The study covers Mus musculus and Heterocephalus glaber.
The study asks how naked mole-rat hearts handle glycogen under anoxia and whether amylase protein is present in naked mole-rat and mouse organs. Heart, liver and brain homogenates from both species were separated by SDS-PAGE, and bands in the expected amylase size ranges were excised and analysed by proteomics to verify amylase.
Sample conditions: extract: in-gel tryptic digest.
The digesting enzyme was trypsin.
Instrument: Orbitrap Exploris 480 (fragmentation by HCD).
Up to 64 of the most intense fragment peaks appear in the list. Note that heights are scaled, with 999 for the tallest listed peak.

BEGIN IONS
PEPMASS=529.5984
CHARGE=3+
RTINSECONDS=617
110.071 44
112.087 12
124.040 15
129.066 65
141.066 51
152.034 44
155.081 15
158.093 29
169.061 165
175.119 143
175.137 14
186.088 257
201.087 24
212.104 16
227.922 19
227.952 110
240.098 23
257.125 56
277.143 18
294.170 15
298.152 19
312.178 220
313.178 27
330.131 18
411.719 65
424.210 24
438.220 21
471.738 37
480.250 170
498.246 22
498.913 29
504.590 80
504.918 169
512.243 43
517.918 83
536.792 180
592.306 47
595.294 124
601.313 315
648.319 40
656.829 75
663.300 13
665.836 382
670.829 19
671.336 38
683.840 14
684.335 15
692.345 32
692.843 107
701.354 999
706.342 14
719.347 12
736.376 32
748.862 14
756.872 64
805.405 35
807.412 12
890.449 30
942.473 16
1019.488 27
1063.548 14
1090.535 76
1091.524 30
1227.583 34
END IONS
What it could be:
1) GQAEELHRAPGEHR [secure]
Precursor error: +1.5 ppm
Intensity explained: 75%
Protein match: Reticulocalbin-2 (Rcn2, A0AAX6QFB4)
Species: Heterocephalus glaber
Termini: one end was not made by the enzyme
Marked peaks:
mz,ion
701.354,y12++
665.836,y11++
601.313,y10++
186.088,b2+
312.178,y2+
536.792,y9++
480.250,y8++
169.061,b2-NH3+
175.119,y1+
595.294,y5+
692.843,y12-NH3++
656.829,y11-H2O++
411.719,y7++
756.872,y13-NH3++
257.125,b3+
592.306,y10-H2O++
110.071,immonium H
648.319,y6-H2O+
471.738,y8-NH3++
805.405,y7-NH3+
692.345,y12-H2O++
158.093,a2+
201.087,AE internal
240.098,b3-NH3+
498.246,y4+
298.152,y5++
330.131,AEE internal
942.473,y8-NH3+
294.170,y2-H2O+
155.081,PG internal
112.087,immonium R-NH3